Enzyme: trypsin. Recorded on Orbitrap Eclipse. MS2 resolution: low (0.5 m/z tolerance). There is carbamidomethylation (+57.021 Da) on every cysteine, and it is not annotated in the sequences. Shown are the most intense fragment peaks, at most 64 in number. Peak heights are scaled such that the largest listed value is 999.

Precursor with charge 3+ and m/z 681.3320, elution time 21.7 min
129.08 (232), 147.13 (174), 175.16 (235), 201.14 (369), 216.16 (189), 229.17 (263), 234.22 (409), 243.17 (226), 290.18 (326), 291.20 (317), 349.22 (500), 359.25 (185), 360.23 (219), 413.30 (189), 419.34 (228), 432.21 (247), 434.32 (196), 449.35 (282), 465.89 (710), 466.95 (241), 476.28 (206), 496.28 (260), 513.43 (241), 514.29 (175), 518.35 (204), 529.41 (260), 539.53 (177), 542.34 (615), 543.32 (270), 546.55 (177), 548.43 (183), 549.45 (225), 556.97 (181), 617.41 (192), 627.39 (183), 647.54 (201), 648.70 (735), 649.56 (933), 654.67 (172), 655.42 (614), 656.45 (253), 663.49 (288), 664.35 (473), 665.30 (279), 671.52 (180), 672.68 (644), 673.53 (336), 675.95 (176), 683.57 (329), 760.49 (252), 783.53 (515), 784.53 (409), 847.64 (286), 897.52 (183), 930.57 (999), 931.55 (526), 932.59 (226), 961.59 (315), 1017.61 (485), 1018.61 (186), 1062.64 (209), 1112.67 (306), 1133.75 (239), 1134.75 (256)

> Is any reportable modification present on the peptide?
Nope.

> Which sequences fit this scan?
* RQQELQNQSPEEVEEAK, probability 0.99

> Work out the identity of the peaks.
930.57,y8
465.89,y8 2+
542.34,b4
655.42,b5
931.55,y8 iso1
783.53,b6
1017.61,y9
1112.67,b9
449.35,b7 2+
543.32,b4 iso1
656.45,b5 iso1
513.43,b8 2+
476.28,y4
413.30,b3
1018.61,y9 iso1
897.52,b7
556.97,b9 2+
147.13,y1

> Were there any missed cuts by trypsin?
1 left uncut: after R1.

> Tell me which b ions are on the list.
b3, b4, b5, b6, b7, b8 and b9.

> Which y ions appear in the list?
y1, y4, y8 and y9.

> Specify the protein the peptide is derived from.
Microneme protein MIC10 (MIC10, A0A125YLT9), residues 73 to 89.